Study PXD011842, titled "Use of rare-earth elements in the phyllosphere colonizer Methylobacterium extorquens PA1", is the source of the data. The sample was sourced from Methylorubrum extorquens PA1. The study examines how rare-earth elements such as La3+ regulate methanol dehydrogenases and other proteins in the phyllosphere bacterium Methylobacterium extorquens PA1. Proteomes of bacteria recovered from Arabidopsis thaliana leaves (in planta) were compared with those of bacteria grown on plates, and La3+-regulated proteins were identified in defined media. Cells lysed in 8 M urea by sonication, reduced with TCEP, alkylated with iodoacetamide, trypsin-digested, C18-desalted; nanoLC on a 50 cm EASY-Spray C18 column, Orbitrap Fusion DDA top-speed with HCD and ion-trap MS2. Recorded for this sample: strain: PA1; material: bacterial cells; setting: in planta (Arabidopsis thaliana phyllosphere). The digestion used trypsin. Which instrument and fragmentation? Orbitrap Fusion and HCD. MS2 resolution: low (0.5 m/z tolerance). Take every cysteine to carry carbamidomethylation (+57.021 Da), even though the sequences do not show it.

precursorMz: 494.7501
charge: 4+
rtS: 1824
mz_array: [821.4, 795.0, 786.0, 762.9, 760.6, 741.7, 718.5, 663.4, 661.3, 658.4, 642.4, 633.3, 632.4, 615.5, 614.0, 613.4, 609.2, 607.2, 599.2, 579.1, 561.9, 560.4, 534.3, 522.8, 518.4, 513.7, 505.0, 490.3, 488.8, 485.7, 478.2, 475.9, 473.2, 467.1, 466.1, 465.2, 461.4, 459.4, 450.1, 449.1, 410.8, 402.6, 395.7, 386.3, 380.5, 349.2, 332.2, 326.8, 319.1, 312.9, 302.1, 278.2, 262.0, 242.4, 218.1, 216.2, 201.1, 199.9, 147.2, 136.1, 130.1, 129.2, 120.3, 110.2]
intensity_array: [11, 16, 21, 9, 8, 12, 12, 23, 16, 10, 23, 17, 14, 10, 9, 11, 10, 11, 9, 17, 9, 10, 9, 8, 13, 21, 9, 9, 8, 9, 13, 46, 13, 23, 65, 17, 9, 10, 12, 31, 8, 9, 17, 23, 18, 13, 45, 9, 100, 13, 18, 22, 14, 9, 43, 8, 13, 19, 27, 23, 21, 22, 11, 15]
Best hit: HTFHEALNPHMTTAAVAK (near certain)
Molecular formula: C87H134N26O25S | Mass error: -1.1 ppm | Explained intensity: 20% | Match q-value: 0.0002 | Protein match: ABC transporter substrate-binding protein (KEC54_07240, A0A2N9AVN4) | Residues: 153-170 | Species: Methylorubrum extorquens | Neutral mass: 1974.971 Da | Residues whose order the peaks leave open: H1-F3, H4-E5, A6-N8, H10-M11, A15-V16
Identified fragments:
y1+ 147.2
y2+ 218.1
b5++ 326.8
b3+ 386.3
y5+ 459.4
y9++ 465.2
b8++ 475.9
y6+ 560.4
b11++ 658.4
y7+ 661.3
b14++ 795.0